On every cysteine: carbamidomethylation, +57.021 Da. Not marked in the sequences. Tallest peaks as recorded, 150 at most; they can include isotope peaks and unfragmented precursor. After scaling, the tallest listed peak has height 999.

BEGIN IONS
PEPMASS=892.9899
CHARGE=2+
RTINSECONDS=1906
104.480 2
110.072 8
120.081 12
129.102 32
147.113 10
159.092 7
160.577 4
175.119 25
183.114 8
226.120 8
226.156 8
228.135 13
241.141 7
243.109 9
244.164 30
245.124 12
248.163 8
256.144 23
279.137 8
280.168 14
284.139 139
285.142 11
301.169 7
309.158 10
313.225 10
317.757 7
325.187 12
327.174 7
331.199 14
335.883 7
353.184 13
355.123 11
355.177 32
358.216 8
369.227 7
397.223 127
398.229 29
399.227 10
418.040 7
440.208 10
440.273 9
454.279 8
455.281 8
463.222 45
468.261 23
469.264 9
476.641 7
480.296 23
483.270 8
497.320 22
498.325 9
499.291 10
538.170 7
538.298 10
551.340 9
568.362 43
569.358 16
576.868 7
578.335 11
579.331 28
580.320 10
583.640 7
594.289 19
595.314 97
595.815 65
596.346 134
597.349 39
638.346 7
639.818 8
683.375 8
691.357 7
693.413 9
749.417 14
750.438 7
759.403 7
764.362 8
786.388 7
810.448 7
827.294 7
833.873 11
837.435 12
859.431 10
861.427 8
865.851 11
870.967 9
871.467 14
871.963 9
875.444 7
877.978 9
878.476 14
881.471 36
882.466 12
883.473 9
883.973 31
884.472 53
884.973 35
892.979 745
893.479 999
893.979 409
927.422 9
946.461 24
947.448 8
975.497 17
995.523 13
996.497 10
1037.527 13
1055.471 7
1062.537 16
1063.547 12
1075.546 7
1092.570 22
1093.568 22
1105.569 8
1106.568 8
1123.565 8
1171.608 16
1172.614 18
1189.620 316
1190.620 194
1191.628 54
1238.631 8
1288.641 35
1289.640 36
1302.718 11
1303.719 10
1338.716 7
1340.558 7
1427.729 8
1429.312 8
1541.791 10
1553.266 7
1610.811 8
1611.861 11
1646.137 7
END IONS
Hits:
  KAPWIPPNPTSPPASPK | 99%
PTMs: none; Chemical formula: C84H129N21O22; Calculated monoisotopic mass: 1783.9621 Da; Intensity explained: 38%; Cleavages seen: 11 of 16; Residues whose order the peaks leave open: K1-W4, P9-T10, P13-A14
Matched peaks: 129.102 y1-H2O, 147.113 y1, 159.092 W immonium, 183.114 b2-NH3, 226.156 y2-H2O, 244.164 y2, 256.144 int PW-CO, 280.168 b3-NH3, 284.139 int PW, 285.142 int PW 13C, 331.199 y3, 353.184 int SPPA, 355.177 int APW, 397.223 int PWI, 398.229 int PWI 13C, 468.261 int APWI, 469.264 int APWI 13C, 483.270 b4, 499.291 y5, 568.362 a5, 578.335 b5-H2O, 579.331 b5-NH3, 594.289 int PPNPTS, 595.314 b11(2+), 595.815 b11(2+) 13C, 596.346 b5, 597.349 b5 13C, 683.375 y7, 693.413 b6, 881.471 y9, 883.973 p-H2O(2+), 884.472 p-NH3(2+), 884.973 p-NH3(2+) 13C, 995.523 y10, 1075.546 y11-NH3, 1092.570 y11, 1093.568 y11 13C, 1171.608 b11-H2O, 1172.614 b11-NH3, 1189.620 b11, 1190.620 b11 13C, 1191.628 b11 13C2, 1302.718 y13, 1303.719 y13 13C, 1541.791 b15
Likely co-fragmented peptide: LGGLRPESPESLTSVSR [z=2] - 175.119 y1, 228.135 b3, 497.320 b5, 749.417 y7, 810.448 b8, 1062.537 y10, 1288.641 y12

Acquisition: Fragmentation was done with HCD. Sample: chemically synthesised peptides.